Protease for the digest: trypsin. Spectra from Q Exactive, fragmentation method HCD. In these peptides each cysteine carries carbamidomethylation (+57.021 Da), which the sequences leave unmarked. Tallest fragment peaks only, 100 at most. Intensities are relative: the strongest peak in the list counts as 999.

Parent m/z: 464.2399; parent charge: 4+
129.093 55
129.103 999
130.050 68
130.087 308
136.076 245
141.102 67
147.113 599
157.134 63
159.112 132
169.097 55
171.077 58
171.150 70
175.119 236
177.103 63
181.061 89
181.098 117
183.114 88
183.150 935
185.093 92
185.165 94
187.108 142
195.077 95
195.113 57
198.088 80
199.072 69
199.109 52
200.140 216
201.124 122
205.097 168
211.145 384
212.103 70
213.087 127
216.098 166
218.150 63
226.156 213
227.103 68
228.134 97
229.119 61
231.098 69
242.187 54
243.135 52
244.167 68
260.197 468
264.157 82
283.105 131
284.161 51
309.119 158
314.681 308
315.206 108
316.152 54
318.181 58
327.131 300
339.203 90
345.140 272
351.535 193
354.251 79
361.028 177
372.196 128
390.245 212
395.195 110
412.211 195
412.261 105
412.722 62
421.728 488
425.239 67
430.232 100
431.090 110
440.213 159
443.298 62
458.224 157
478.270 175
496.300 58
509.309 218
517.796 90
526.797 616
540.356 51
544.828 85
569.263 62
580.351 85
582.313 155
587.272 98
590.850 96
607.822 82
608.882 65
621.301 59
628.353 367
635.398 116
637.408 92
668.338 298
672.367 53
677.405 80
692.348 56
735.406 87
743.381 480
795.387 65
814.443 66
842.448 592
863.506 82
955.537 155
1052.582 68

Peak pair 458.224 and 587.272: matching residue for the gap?
The residue mass of glutamate (E) is 129.043, which matches the gap of 129.048.

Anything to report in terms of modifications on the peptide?
None to report.

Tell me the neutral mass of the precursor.
1852.930 Da; that is (m/z − 1.00728) times 4.

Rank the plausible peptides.
ETNIESQPIVDTHSKR
Chance of being right: 99%

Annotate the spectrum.
526.797,y9++
842.448,y7
421.728,y7++
743.381,y6
628.353,y5
314.681,y5++
327.131,b3-H2O
345.140,b3
175.119,y1
390.245,y3
351.535,y9+++
478.270,y8++
440.213,b4-H2O
458.224,b4
955.537,y8
582.313,y10-NH3++
372.196,y6++
213.087,b2-H2O
430.232,a4
587.272,b5
517.796,y9-H2O++
339.203,int QPI
264.157,y4++
231.098,b2
1052.582,y9
425.239,int PIVD
569.263,b5-H2O
412.722,y7-H2O++
316.152,int VDT

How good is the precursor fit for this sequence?
The calculated m/z comes out at 464.2393, for an error of +1.4 ppm.